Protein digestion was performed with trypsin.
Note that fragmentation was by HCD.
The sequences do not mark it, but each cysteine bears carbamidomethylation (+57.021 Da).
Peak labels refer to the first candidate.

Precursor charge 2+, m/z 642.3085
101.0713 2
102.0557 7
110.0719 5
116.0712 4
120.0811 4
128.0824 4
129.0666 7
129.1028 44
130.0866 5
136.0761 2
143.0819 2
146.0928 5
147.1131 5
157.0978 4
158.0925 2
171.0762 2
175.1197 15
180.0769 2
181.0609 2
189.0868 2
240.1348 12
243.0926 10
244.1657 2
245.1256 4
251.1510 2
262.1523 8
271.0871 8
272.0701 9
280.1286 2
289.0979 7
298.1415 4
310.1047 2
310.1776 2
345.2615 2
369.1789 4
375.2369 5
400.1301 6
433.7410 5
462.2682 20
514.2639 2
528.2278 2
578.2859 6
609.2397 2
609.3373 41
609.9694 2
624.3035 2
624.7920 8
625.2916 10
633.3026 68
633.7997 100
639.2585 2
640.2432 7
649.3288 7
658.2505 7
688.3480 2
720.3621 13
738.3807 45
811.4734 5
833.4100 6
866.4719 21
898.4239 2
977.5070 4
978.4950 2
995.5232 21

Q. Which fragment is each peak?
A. 101.0713 a1; 102.0557 immonium E; 120.0811 immonium F; 158.0925 y1-NH3; 175.1197 y1; 245.1256 y2-NH3; 262.1523 y2; 271.0871 b2-H2O; 272.0701 b2-NH3; 289.0979 b2; 375.2369 y3; 400.1301 b3-H2O; 433.7410 y7++; 462.2682 y4; 528.2278 b4-H2O; 609.3373 y5; 633.3026 prec-H2O++; 633.7997 prec-NH3++; 658.2505 b5-NH3; 738.3807 y6; 866.4719 y7; 977.5070 y8-H2O; 978.4950 y8-NH3; 995.5232 y8

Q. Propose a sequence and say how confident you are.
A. QCEKEFSISR
Est. probability: 99%

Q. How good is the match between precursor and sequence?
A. The calculated m/z equals 642.3061; accordingly, the error equals +3.8 ppm.

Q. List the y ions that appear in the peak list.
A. y1, y2, y3, y4, y5, y6, y7 and y8.

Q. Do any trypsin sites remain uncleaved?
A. Count: 1. Location: after K4.